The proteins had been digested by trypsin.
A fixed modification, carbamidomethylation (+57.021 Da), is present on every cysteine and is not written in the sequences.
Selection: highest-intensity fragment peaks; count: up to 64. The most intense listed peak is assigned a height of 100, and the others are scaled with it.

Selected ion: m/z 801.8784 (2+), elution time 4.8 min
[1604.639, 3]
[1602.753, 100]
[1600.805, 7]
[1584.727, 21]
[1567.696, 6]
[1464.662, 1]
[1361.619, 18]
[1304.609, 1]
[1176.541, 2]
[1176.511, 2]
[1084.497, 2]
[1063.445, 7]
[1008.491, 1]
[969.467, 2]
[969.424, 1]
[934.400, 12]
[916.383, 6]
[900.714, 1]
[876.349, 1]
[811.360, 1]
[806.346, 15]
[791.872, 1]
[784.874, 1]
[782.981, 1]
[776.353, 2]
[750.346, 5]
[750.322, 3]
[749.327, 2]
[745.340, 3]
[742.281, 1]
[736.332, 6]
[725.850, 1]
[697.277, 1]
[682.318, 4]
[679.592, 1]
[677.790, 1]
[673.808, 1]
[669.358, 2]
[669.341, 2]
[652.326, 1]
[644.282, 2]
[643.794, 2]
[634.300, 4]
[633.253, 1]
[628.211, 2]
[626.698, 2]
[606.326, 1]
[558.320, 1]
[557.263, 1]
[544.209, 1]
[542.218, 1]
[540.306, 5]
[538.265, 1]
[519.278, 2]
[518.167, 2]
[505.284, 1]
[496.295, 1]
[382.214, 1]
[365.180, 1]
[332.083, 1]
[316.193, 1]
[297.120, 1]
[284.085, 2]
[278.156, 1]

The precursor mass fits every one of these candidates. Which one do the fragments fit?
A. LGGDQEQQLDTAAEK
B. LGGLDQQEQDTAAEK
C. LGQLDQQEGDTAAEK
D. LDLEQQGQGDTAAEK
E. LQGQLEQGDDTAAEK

Candidate E: LQGQLEQGDDTAAEK.

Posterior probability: 0.99
Peak annotations:
519.28	y5
540.31	b5
634.30	y6
643.79	y12-H2O²⁺
644.28	y12-NH3²⁺
652.33	b6-NH3
669.36	b6
736.33	y14-H2O²⁺
745.34	y14²⁺
749.33	y7
806.35	y8
916.38	y9-H2O
934.40	y9
969.47	b9
1063.45	y10
1084.50	b10
1176.54	y11
1304.61	y12
1361.62	y13
1602.75	precursor